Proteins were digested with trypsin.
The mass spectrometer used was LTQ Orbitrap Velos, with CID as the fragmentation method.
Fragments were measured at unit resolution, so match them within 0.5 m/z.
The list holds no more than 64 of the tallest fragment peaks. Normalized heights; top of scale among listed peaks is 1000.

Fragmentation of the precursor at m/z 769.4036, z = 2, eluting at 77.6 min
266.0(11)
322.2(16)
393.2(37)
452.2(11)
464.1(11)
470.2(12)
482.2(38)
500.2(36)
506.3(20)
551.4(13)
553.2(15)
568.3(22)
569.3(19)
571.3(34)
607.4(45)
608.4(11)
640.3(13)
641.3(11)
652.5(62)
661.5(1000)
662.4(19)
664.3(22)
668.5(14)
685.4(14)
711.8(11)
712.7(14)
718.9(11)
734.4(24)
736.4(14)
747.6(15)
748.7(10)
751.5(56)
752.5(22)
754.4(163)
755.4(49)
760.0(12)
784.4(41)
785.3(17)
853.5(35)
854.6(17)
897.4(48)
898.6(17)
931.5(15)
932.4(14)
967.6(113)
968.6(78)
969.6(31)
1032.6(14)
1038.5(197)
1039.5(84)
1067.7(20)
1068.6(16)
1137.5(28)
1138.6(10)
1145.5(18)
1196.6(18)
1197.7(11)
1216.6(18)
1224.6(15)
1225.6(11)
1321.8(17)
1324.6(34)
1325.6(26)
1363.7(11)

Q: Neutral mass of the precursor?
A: 1536.793 Da, i.e. (m/z − 1.00728) × 2.

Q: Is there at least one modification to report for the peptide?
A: No modifications to list.

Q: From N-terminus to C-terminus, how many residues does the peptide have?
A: Peptide length = 14 residues.

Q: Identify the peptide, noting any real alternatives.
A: TDPSVANVFTLAFR, 99%

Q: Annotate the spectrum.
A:
- 661.5: y12²⁺
- 1038.5: y9
- 754.4: y6
- 967.6: y8
- 1039.5: y9 M+1
- 968.6: y8 M+1
- 652.5: y12-H2O²⁺
- 755.4: y6 M+1
- 607.4: y5
- 784.4: b8
- 482.2: b5-H2O
- 393.2: y3
- 500.2: b5
- 853.5: y7
- 571.3: b6
- 1137.5: y10
- 506.3: y4
- 785.3: b8 M+1
- 854.6: y7 M+1
- 608.4: y5 M+1
- 1138.6: y10 M+1

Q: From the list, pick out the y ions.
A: y3, y4, y5, y6, y7, y8, y9, y10 and y12.

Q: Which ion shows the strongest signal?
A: The identity of the m/z 661.5 peak is y12²⁺: the last 12 residues (PSVANVFTLAFR), charge 2+.

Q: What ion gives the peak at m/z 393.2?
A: It is y3 at m/z 393.2: the last 3 residues (AFR), charge 1+.

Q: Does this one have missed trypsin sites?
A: Missed cleavages: none.